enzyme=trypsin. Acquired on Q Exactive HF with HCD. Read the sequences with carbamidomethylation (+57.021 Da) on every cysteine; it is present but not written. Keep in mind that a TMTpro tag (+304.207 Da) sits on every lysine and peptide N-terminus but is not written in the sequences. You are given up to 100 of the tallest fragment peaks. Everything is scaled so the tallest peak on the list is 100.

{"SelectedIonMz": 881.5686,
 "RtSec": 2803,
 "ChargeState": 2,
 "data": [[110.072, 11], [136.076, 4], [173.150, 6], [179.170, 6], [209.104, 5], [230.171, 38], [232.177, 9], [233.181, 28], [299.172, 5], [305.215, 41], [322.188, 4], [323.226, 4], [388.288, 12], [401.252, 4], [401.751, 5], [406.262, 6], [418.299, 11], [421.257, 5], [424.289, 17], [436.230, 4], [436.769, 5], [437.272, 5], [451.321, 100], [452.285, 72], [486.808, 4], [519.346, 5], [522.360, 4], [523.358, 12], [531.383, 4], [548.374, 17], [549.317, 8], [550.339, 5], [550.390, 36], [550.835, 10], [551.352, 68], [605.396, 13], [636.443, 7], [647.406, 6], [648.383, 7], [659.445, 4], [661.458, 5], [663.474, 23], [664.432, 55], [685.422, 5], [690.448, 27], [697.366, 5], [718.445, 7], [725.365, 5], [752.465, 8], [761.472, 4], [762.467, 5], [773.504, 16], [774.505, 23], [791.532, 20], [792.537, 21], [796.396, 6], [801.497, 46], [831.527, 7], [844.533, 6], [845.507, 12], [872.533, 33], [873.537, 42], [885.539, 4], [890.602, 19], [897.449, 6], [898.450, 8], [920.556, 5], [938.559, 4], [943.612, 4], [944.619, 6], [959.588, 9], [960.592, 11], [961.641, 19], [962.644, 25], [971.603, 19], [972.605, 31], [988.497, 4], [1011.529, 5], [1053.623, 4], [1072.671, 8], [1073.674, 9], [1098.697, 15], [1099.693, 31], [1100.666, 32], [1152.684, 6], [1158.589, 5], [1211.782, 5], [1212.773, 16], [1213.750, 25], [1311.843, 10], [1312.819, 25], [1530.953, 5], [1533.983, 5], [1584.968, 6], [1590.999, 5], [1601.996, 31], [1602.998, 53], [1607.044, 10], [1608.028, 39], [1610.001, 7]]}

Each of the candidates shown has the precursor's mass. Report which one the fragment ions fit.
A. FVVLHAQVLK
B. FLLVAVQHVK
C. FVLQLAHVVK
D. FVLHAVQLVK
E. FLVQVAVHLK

Which one? D, FVLHAVQLVK. The b and y ions that match come to 8 for A, 3 for B, 7 for C, 16 for D and 4 for E.

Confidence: almost certain, 99%
Fragment annotation:
immonium H: 110.072
int(HA): 209.104
int(AVQ): 299.172
cleaved tag: 305.215
int(LHA): 322.188
int(VLHA): 421.257
a1: 424.289
int(HAVQ): 436.230
b5++: 436.769
b5++ isotope: 437.272
y1: 451.321
b1: 452.285
a2: 523.358
b7++: 550.339
y2: 550.390
b2: 551.352
a3: 636.443
b9-H2O++: 647.406
y3: 663.474
b3: 664.432
a4: 773.504
y4-NH3: 774.505
y4: 791.532
y4 isotope: 792.537
b4: 801.497
a5: 844.533
b5: 872.533
y5: 890.602
a6: 943.612
y6-NH3: 944.619
y6: 961.641
b6: 971.603
y7: 1098.697
y8: 1211.782